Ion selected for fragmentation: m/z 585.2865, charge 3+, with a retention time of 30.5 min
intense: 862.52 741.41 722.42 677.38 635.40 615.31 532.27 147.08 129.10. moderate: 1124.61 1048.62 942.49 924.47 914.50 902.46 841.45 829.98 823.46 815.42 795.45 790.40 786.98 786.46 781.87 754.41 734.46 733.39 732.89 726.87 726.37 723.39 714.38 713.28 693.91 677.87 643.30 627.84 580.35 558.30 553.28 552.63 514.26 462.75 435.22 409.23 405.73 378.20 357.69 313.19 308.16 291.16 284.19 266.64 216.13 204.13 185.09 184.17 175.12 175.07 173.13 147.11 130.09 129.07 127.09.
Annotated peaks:
147.11,y1 +K
204.13,y2 +G
291.16,y3 +S
378.20,y4 +S
435.22,y5 +G
532.27,y6 +P
266.64,y6 2+
713.28,y7 +T[Phospho]
726.37,y14 2+
790.40,y15 2+ +Q
175.07,b2 +SS
558.30,b5 +QVR
754.41,b7 +PV
841.45,b8 +S
942.49,b9 +T
129.10,y1-H2O
130.09,y1-NH3
514.26,y6-H2O
615.31,y7-H3PO4
308.16,y7-H3PO4 2+
714.38,y8-H3PO4
357.69,y8-H3PO4 2+
815.42,y9-H3PO4
902.46,y10-H3PO4
627.84,y13-H3PO4 2+
677.38,y14-H3PO4 2+
741.41,y15-H3PO4 2+
781.87,y15-NH3 2+
823.46,b8-H2O
924.47,b9-H2O
462.75,b9-H2O 2+
1124.61,b11-H3PO4
726.87,b15-H3PO4 2+
147.08,a2
914.50,a9
552.63,parent-H3PO4 3+
Candidate: SSQVRPVSTVT[Phospho]PGSSGK (high, 99%)
Molecular formula: C69H121N22O29P
Explained intensity: 62%
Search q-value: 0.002
Taxon: Mus musculus
Residues whose order the peaks leave open: V4-R5, P6-V7

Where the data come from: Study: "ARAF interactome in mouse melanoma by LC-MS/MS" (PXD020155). Sampled organism(s): Mus musculus. Experimental condition: strain: NRAS-mutated mouse melanoma cells; material: cultured melanoma cells; medium: HAM F-12 with 10% fetal bovine serum; extract: anti-ARAF immunoprecipitation, on-bead tryptic digest. Protease for the digest: trypsin. These are HCD spectra acquired on Q Exactive HF-X.